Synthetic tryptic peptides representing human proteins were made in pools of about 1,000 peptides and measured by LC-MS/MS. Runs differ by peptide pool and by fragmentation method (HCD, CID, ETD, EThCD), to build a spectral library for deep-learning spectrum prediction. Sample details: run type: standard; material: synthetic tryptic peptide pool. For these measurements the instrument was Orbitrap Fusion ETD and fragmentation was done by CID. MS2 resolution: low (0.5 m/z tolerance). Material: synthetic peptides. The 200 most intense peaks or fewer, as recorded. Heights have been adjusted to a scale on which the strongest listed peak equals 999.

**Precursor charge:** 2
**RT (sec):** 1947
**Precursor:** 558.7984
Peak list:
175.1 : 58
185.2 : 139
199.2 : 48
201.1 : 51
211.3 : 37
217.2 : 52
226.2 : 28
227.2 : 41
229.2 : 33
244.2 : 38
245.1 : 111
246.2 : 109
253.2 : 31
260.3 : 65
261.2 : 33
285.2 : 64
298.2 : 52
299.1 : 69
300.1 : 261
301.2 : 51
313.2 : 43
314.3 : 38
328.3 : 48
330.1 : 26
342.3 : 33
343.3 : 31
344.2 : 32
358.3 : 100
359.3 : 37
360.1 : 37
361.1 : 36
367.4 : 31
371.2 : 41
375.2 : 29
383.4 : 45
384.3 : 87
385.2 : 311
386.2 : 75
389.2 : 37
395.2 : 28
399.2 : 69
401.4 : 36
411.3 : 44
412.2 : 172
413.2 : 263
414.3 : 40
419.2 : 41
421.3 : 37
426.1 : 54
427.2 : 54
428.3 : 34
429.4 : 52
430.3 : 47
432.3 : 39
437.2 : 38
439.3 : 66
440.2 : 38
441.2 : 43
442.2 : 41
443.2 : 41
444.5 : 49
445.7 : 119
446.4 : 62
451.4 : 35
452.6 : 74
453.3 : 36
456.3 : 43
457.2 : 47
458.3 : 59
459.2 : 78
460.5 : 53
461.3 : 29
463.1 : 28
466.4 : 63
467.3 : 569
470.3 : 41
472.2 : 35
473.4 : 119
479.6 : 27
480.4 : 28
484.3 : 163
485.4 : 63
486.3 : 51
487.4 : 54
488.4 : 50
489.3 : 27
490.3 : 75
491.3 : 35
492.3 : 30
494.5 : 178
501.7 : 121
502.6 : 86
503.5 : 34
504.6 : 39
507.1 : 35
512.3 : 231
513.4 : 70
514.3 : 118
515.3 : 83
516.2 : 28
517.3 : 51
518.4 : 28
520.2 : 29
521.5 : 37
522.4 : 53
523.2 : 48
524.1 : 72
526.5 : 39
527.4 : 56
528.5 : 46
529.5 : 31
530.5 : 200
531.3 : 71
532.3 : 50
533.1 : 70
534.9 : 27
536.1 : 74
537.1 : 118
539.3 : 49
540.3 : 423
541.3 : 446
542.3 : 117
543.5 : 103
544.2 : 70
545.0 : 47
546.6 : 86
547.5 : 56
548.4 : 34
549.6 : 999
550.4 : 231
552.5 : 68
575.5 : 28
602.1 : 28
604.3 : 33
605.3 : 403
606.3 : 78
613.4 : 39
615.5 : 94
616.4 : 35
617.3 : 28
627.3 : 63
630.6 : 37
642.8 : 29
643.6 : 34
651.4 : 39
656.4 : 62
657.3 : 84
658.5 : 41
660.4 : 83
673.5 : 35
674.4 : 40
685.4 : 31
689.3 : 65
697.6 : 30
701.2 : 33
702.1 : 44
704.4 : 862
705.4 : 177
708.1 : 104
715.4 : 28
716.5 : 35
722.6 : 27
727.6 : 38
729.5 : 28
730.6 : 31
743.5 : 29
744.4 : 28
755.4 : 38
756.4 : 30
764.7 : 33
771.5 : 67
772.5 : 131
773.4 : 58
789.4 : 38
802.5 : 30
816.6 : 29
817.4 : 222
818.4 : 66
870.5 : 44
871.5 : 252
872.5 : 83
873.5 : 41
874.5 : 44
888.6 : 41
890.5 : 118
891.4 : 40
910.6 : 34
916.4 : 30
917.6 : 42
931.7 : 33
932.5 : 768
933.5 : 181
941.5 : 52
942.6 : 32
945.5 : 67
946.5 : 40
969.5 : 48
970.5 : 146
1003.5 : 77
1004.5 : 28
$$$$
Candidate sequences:
  ALDIVDEDVK | very strong
Modifications: none
Formula: C48H81N11O19
Matched intensity: 36%
Cleavages seen: 7 of 9
Precursor neutral mass: 1115.582 Da
Peak annotations: 185.2 b(2), 246.2 y(2), 300.1 b(3), 385.2 a(4), 413.2 b(4), 414.3 b(4) isotope, 484.3 a(5), 490.3 y(4), 512.3 b(5), 513.4 b(5) isotope, 549.6 precursor-H2O++, 605.3 y(5), 606.3 y(5) isotope, 627.3 b(6), 704.4 y(6), 705.4 y(6) isotope, 817.4 y(7), 818.4 y(7) isotope, 871.5 b(8), 872.5 b(8) isotope, 932.5 y(8), 933.5 y(8) isotope, 970.5 b(9)